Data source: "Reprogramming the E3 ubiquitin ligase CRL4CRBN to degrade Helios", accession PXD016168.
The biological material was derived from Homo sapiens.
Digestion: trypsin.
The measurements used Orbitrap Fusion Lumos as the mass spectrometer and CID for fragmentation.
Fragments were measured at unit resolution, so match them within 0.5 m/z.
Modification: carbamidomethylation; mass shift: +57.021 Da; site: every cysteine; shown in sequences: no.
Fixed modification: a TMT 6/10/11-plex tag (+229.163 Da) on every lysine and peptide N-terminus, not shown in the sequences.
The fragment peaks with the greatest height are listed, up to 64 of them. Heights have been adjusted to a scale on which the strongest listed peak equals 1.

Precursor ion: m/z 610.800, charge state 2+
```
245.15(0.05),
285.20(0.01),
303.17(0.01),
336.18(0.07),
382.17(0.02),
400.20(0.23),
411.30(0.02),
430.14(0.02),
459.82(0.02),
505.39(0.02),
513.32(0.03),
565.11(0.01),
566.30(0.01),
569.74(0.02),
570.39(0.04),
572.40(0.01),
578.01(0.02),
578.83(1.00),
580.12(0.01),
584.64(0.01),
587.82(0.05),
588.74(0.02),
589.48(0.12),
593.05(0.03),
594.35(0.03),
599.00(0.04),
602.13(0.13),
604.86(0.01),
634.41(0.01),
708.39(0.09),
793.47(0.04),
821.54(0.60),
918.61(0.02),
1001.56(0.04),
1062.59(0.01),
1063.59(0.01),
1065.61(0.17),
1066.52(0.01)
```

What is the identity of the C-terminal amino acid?
Histidine, i.e. H.

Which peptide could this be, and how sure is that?
- SNYNLPM[Oxidation]H (99%)

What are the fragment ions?
ion	m/z
b5	821.54
y3	400.20
b7	1065.61
precursor-H2O 2+	602.13
b4	708.39
a5	793.47
b3	594.35
y4	513.32
b6	918.61
b7 iso1	1066.52
y2	303.17

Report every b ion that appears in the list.
b3, b4, b5, b6 and b7.